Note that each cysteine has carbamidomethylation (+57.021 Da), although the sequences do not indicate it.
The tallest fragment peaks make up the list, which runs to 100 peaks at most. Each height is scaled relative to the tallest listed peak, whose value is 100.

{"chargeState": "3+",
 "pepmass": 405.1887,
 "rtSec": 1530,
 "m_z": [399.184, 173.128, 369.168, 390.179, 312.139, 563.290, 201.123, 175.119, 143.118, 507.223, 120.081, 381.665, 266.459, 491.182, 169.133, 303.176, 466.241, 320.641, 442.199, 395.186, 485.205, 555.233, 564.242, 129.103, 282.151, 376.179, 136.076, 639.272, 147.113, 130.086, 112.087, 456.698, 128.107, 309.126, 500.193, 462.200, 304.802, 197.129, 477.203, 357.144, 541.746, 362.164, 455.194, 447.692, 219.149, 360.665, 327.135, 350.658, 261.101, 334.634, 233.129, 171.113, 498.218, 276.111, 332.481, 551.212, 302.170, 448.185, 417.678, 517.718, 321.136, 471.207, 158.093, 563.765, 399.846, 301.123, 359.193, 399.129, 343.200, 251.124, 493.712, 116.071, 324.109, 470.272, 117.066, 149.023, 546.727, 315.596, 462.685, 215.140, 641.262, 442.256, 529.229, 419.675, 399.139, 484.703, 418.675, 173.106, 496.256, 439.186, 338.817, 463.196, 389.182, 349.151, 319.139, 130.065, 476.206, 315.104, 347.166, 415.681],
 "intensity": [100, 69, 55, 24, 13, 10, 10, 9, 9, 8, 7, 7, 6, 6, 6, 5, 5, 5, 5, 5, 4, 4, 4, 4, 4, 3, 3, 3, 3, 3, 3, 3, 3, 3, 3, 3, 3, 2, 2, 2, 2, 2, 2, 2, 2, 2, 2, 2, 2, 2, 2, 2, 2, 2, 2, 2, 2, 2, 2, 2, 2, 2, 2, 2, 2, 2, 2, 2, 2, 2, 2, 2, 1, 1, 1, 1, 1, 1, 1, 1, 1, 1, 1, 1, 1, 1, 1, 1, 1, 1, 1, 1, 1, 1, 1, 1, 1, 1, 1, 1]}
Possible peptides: {"SLTDPVPYGAR and a calcium ion in place of two protons (+37.947 Da), position not fixed by the fragments": "probable, 90%"}
From protein: Venom factor isoform X1 (LOC106592053, A0ABM3DZ83); Location: 1629-1639
Labelled peaks: 399.184: precursor-H2O^3, 173.128: a2, 563.290: y5, 201.123: b2, 175.119: y1, 507.223: y9^2, 169.133: int. PV-CO, 303.176: y3, 466.241: y4, 282.151: y5^2, 376.179: y10^3, 136.076: immonium Y, 112.087: immonium R-NH3, 456.698: y8^2, 304.802: y8^3, 197.129: int. PV, 447.692: y8-H2O^2, 498.218: y9-H2O^2, 302.170: b3, 448.185: y8-NH3^2, 158.093: y1-NH3, 563.765: y10^2, 215.140: int. LT, 389.182: int. PYGA

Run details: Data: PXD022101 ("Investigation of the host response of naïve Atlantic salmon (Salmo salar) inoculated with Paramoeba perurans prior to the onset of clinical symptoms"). The sample is from Salmo salar. Sample details: material: blood serum. The digesting enzyme was trypsin. For these measurements the instrument was Q Exactive and fragmentation was done by HCD.